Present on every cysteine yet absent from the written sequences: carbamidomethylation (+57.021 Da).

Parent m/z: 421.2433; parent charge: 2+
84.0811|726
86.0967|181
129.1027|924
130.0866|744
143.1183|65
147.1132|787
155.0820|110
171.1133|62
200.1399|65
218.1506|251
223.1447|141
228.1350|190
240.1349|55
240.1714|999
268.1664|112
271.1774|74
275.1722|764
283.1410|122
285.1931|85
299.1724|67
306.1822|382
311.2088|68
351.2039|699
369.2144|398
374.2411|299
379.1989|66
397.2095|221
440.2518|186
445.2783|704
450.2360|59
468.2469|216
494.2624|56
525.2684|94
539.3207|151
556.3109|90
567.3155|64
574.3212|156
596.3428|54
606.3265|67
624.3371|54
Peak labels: nothing assigned
Call: no reliable match

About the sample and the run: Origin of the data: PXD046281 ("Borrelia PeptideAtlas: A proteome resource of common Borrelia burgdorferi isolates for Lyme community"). Sample species: Borreliella burgdorferi. Sample conditions: run type: fraction series; strain: B31-5A4; extract: total proteome, high pH reversed-phase fractionation; fraction: fraction 9.